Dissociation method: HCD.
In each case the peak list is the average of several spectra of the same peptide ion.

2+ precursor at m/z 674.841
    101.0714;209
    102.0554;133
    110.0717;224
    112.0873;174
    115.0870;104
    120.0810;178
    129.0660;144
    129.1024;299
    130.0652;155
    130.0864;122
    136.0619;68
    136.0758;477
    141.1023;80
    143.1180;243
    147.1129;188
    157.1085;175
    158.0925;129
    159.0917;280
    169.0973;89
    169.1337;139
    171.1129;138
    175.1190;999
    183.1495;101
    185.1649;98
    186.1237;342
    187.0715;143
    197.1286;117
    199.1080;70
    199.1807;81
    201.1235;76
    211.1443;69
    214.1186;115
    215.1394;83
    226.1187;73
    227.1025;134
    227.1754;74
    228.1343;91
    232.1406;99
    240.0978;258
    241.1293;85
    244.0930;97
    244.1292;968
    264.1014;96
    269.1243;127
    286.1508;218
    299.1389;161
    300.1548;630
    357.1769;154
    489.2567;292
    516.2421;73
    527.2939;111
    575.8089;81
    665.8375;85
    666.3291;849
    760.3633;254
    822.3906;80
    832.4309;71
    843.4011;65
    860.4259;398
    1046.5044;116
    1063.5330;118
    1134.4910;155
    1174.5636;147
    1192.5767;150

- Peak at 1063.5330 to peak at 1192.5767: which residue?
  The interval measures 129.0437 and matches glutamate (E), residue mass 129.0426.

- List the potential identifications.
  RELQFGEWQR
Assignment confidence: near certain, 99%
Other candidates: -

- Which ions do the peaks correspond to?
  y1 175.1190
precursor-NH3^2+ 666.3291
b7 860.4259
y3 489.2567
immonium W 159.0917
b2 286.1508
immonium Q 101.0714
immonium F 120.0810
y1-H2O 157.1085
immonium R-NH3 112.0873
y9 1192.5767
b9 1174.5636
immonium E 102.0554
y1-NH3 158.0925
b2-NH3 269.1243
y8 1063.5330
b8 1046.5044
b4 527.2939
precursor-H2O^2+ 665.8375
y6 822.3906
a7 832.4309
b7-NH3 843.4011

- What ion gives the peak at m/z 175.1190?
  Ion: y1. m/z: 175.1190. Corresponds to the last residue (R), charge 1+.

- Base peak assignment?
  The signal at m/z 175.1190 is annotated y1: the last residue (R), charge 1+.